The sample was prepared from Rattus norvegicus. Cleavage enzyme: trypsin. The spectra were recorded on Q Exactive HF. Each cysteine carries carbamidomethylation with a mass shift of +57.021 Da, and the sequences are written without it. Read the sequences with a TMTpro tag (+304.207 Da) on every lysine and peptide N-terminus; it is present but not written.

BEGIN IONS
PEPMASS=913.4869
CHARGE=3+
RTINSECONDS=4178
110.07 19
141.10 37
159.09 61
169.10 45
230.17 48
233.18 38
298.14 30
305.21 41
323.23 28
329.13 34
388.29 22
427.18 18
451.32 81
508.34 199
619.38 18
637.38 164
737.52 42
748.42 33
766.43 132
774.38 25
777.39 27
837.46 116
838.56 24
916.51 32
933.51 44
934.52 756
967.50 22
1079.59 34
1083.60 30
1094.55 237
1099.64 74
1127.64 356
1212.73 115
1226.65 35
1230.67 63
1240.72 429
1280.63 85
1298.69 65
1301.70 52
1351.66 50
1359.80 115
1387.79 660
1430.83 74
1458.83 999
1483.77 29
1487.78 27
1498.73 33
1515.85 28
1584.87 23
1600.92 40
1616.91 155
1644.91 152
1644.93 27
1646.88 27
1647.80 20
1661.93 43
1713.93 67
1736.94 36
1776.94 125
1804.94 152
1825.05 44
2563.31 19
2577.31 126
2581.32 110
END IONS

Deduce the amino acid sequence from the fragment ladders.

The precursor is at m/z 913.4869, its charge is 3+, and its neutral mass is 2737.439 Da.

Stepping through the y ions from the C-terminus, beginning from water plus a proton (19.018):
y1 451.32: +432.30 = K(+304.21)
y2 508.34: +57.02 = G
y3 637.38: +129.04 = E
y4 766.43: +129.05 = E
y5 837.46: +71.03 = A
y6 934.52: +97.06 = P
y7 1094.55: +160.03 = C(+57.02)
y8 1280.63: +186.08 = W
y9 1351.66: +71.03 = A
y10 1498.73: +147.07 = F
The whole peptide (MH+) lies 1239.72 above the last y ion, matching a gap, left open

b ladder from the N-terminus, baseline proton = 1.007:
b1 737.52: +736.51 = K(+304.21) with the terminal +304.21
b2 838.56: +101.04 = T
b4 1127.64: +289.08 = a gap that could be C(+57.02) + E
b5 1240.72: +113.08 = L/I
b6 1387.79: +147.07 = F
b7 1458.83: +71.04 = A
b8 1644.91: +186.08 = W
b9 1804.94: +160.03 = C(+57.02)

Sequence with mass gaps: KT<gap 289.08>LFAWCPAEEGK. I and L are not distinguished.

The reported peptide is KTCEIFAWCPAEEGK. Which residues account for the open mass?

Gap 289.08 -> C[+57.0215]E (289.073)
Total: 2737.439 Da calculated, 2737.439 Da from the precursor.

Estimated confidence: 0.99
Fragment annotation: 1458.83 is b7, 934.52 is y6, 1387.79 is b6, 1240.72 is b5, 1127.64 is b4, 1094.55 is y7, 508.34 is y2, 637.38 is y3, 1616.91 is a8, 1644.91 is b8, 1804.94 is b9, 766.43 is y4, 1776.94 is a9, 837.46 is y5, 1359.80 is a6, 1212.73 is a5, 1280.63 is y8, 451.32 is y1, 1099.64 is a4, 1430.83 is a7, 159.09 is W immonium, 1351.66 is y9, 169.10 is internal PA, 737.52 is b1, 305.21 is intact tag, 141.10 is internal PA-CO, 329.13 is internal CPA, 1498.73 is y10, 748.42 is y4-H2O, 916.51 is y6-H2O, 298.14 is internal PAE, 838.56 is b2, 427.18 is internal PAEE, 619.38 is y3-H2O